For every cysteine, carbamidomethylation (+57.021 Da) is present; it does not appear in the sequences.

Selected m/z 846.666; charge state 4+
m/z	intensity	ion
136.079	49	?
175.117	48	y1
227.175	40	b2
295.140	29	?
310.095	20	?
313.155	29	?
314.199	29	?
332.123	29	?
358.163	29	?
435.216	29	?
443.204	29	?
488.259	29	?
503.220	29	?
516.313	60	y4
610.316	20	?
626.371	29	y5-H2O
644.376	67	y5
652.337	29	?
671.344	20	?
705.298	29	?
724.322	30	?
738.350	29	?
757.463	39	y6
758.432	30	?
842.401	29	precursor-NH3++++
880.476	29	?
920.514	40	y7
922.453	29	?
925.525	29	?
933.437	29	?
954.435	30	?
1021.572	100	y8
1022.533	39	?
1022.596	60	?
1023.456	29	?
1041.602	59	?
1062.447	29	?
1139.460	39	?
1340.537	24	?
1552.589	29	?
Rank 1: ILSDPDDDTKGFFDPNTQENLTYLQLVER - moderate; or ILSNPDDDTKGFFDPNTQENLTYLQLVER as its M+1 isotope - very weak
The evidence is split between these peptides.
Measured neutral mass: 3382.635 Da

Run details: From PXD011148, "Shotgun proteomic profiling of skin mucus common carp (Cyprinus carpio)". Sample: Cyprinus carpio. Sample conditions: material: skin mucus; treatment: Ichthyophthirius multifiliis exposure by cohabitation; time: 1 day post-exposure; group: exposed 1 day. The peptides result from digestion with trypsin. Instrument for these spectra: TripleTOF 5600.